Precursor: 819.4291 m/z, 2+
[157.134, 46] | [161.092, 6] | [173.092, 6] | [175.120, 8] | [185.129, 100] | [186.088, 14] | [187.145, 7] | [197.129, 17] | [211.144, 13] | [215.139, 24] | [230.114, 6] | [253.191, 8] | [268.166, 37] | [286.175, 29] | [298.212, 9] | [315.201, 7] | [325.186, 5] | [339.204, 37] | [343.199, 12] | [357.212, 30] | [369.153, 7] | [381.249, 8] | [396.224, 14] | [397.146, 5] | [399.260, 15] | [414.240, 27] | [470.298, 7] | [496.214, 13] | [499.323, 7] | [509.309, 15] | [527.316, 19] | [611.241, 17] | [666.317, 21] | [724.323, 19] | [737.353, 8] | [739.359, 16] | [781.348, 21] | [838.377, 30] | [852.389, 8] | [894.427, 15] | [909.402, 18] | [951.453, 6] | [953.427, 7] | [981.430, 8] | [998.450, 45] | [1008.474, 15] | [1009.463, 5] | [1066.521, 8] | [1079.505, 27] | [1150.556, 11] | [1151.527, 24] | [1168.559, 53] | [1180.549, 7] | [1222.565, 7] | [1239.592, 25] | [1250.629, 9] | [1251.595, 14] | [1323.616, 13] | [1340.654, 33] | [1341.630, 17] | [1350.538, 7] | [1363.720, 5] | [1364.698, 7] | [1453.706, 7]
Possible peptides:
#1 IAITAGIGSDHVDLNAA (99%)
Formula: C70H116N20O25
Theoretical neutral mass: 1636.8420 Da
Neutral mass: 1636.844 Da
Termini: one end was not made by the enzyme
Explained peaks: 157.134 a2 | 161.092 y2 | 173.092 internal TA | 185.129 b2 | 186.088 internal NA | 187.145 internal IT-CO | 197.129 internal IT-H2O | 215.139 internal IT | 230.114 internal TAG | 268.166 internal AIT-H2O | 286.175 internal AIT | 298.212 b3 | 343.199 internal ITAG | 357.212 internal AITA | 381.249 b4-H2O | 397.146 internal GSDH | 399.260 b4 | 470.298 b5 | 499.323 a6 | 509.309 b6-H2O | 527.316 b6 | 981.430 y10-NH3 | 998.450 y10 | 1150.556 y12-H2O | 1151.527 y12-NH3 | 1168.559 y12 | 1222.565 y13-NH3 | 1239.592 y13 | 1250.629 b13 | 1323.616 y14-NH3 | 1340.654 y14 | 1363.720 b14 | 1453.706 y15

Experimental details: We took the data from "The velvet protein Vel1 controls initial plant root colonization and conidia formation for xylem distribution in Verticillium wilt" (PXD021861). The material is from Verticillium dahliae JR2. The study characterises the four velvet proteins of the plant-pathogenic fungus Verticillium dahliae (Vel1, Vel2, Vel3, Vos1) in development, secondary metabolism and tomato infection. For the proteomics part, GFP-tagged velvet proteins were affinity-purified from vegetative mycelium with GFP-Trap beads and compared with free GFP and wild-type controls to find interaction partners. The digestion used trypsin. For these measurements the instrument was Q Exactive HF. These are deconvoluted peaks, so an ion of higher charge, the precursor included, can appear at its 1+ m/z.